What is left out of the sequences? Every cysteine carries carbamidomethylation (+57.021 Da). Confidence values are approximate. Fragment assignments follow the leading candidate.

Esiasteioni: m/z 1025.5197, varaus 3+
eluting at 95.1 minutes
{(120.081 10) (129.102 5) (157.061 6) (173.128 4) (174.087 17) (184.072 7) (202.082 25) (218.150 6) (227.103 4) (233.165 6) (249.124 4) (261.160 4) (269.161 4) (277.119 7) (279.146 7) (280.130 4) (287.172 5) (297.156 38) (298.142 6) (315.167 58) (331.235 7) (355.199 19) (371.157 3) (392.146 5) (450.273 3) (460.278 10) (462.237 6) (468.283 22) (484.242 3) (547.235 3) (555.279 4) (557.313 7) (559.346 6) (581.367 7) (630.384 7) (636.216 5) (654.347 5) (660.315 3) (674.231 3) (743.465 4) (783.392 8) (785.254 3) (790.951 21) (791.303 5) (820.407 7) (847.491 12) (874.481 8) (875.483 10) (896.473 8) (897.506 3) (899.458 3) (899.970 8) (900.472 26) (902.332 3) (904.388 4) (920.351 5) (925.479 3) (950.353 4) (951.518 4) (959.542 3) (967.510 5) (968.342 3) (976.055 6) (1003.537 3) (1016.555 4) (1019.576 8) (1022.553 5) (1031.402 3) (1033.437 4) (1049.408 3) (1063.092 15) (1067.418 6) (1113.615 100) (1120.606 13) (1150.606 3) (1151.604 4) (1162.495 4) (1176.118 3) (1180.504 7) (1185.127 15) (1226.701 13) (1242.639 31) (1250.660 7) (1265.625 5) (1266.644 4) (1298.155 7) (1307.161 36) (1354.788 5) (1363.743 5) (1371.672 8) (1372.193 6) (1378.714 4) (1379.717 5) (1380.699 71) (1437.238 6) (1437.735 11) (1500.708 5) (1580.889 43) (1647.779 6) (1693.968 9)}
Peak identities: 218.150 is y2, 331.235 is y3, 460.278 is y4, 559.346 is y5, 630.384 is y6, 743.465 is y7, 959.542 is y9, 1016.555 is y10, 1113.615 is y11, 557.313 is y11++, 1226.701 is y12, 1354.788 is y13, 1580.889 is y15, 790.951 is y15++, 1693.968 is y16, 847.491 is y16++, 976.055 is y19++, 1019.576 is y20++, 1063.092 is y21++, 1120.606 is y22++, 1185.127 is y23++, 1242.639 is y24++, 1307.161 is y25++, 1380.699 is y26++, 1437.238 is y27++, 202.082 is b2, 315.167 is b3, 462.237 is b4, 129.102 is y1-H2O, 1176.118 is y23-H2O++, 1298.155 is y25-H2O++, 1372.193 is y26-NH3++, 184.072 is b2-H2O, 297.156 is b3-H2O, 298.142 is b3-NH3, 174.087 is a2, 287.172 is a3, 227.103 is internal PE, 233.165 is internal IF-CO, 249.124 is internal FE-CO, 261.160 is internal IF, 277.119 is internal FE, 355.199 is internal PEK, 371.157 is internal PGSE, 392.146 is internal FED, 468.283 is internal LPEK, 484.242 is internal PGSEI, 555.279 is internal PGSEIA, 120.081 is immonium F, 1437.735 is y27++ isotope
Peptide call: NSIFEDEDSSSAVLPEKIPGSEIAVEIAK
Confidence: confident, 99%
Runners-up: none close
Molecular formula: C134H216N32O50
Calculated mass: 3073.5343 Da
Error: +1.0 ppm
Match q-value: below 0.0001
Measured neutral mass: 3073.537 Da
Order not fixed by the main ion series: N1-S2, S11-V13, P15-E16, S21-E22, A28-K29

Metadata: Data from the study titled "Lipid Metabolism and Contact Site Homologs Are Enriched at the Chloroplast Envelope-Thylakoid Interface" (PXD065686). The biological source of the sample is Lathyrus oleraceus. Conditions of this sample: material: chloroplast membrane fraction; extract: sucrose gradient membrane fraction, in-gel tryptic digest. Proteins were digested with trypsin. Note that the instrument was Orbitrap Eclipse.